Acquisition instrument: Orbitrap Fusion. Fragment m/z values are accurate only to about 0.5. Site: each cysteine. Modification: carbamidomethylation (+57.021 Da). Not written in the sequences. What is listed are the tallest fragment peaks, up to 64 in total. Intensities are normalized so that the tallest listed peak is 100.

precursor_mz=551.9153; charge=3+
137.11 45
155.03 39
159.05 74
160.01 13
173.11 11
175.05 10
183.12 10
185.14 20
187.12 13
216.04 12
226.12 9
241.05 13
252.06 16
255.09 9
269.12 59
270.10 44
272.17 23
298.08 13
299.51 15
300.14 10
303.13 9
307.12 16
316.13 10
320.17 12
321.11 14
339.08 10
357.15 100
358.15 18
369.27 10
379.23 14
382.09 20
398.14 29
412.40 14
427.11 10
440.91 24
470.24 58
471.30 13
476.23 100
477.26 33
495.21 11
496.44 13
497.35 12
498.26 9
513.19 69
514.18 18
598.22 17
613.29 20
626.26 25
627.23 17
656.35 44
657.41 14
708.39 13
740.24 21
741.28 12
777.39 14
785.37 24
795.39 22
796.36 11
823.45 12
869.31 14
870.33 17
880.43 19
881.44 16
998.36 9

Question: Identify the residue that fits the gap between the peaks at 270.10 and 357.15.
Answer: The difference is 87.05, which corresponds to serine (S), residue mass 87.03.

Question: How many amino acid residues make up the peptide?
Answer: It has 13 residues.

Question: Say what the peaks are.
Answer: y1 +K[Label:13C(6)15N(2)] = 155.03; y2 +D = 270.10; y3 +S = 357.15; y4 +I = 470.24; y5 +W = 656.35; y6 +E = 785.37; b2 +MH = 269.12; b3 +E = 398.14; b4 +D = 513.19; b5 +I = 626.26; b6 +N = 740.24; b7 +E = 869.31; b8 +E = 998.36; y1-H2O = 137.11; a2 = 241.05; a5 = 598.22; imm. W = 159.05; y3 iso1 = 358.15; y4 iso1 = 471.30; b4 iso1 = 514.18; y5 iso1 = 657.41; b6 iso1 = 741.28

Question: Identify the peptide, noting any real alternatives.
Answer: {"MHEDINEEWISDK[Label:13C(6)15N(2)]": "99%"}

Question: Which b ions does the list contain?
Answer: b2, b3, b4, b5, b6, b7 and b8.

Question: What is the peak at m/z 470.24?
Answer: That peak, m/z 470.24, is y4: the last 4 residues (ISDK), charge 1+.